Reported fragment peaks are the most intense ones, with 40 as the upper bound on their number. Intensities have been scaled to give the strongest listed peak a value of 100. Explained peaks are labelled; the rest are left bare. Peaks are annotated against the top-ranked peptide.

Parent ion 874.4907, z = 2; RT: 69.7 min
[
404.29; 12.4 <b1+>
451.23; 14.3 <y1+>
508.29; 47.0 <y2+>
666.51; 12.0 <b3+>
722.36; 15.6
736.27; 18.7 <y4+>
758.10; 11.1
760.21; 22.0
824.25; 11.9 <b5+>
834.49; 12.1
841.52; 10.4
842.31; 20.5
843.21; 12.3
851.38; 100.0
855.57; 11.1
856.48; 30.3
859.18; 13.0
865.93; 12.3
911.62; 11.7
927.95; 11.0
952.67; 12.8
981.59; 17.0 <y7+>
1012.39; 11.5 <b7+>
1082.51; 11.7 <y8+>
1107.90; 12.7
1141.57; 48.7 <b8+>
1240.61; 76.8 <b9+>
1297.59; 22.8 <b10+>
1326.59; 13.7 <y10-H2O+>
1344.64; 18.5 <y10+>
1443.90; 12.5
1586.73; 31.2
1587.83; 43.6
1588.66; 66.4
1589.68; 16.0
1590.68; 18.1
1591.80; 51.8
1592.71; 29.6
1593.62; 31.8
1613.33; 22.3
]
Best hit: [TMTpro]-VS[Formyl]FTGSTEVGK[TMTpro]
Match confidence: 85%
PTMs: a TMTpro tag on the N-terminus, formylation on S2 and a TMTpro tag on K11 | Chemical formula: C65[13C]14H128N14[15N]4O25 | Intensity explained: 34% | Backbone bonds with an ion: 8 of 10 | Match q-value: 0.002 | Order not shown by the fragments: S2-F3, S6-T7

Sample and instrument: Origin (species): Mus musculus. The sample: material: liver; mixed channels: liver from 8 mouse strains (129S1/SvImJ, A/J, C57BL/6J, CAST/EiJ, NOD/ShiLtJ, NZO/HlLtJ, PWK/PhJ, WSB/EiJ). For digestion, trypsin was used. Instrument: Orbitrap Eclipse; fragmentation: CID. Low-resolution MS/MS; allow 0.5 m/z on fragment masses.